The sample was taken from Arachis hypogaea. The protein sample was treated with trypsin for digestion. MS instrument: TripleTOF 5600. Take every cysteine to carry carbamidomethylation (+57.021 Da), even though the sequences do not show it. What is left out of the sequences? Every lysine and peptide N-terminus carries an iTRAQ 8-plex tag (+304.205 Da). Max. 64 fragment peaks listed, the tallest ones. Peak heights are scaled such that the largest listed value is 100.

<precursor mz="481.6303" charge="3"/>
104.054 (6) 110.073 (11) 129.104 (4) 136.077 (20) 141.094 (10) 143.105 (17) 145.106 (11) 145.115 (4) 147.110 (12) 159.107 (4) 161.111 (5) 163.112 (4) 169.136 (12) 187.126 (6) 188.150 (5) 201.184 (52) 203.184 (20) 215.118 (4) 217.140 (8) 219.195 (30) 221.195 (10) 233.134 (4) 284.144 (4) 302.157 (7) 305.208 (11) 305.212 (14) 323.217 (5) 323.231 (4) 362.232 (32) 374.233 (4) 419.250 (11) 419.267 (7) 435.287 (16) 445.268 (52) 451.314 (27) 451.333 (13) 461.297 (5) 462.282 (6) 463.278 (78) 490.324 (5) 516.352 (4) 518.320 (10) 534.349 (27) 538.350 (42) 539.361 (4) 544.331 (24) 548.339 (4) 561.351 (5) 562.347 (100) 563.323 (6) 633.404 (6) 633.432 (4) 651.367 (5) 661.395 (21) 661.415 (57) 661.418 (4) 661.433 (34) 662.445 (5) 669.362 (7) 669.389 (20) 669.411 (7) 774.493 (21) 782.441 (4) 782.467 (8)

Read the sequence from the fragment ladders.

Neutral precursor mass: 1441.869 Da, from m/z 481.6303 at charge 3+.

From a start of water plus a proton (19.018), the y ions read from the C-terminal end:
y1 451.314: +432.296 = K(+304.21)
y2 538.350: +87.036 = S
y3 669.389: +131.039 = M
y4 782.467: +113.078 = L/I
Final y -> MH+: 660.41 = a gap that this step does not resolve

b series from the N-terminal end, starting value H+ (1.007):
b1 362.232: +361.225 = G with the terminal +304.21
b2 463.278: +101.046 = T
b3 562.347: +99.069 = V
b4 661.418: +99.071 = V
b5 774.493: +113.075 = L/I
Delta mass, final b ion to full peptide (MH+ minus water): 650.37 = a gap that this step does not resolve

The sequence assigned to this spectrum is GTVVLMSK, and its computed mass is 1441.879 Da. The masses do not tell L from I, so that choice is not read from the ladders.

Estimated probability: 0.99
Identified fragments:
- 562.347: b3
- 463.278: b2
- 445.268: b2-H2O
- 538.350: y2
- 362.232: b1
- 534.349: a3
- 451.314: y1
- 544.331: b3-H2O
- 774.493: b5
- 669.389: y3
- 435.287: a2
- 305.212: tag ion
- 782.467: y4
- 104.054: Imm-M
- 651.367: y3-H2O
- 661.418: b4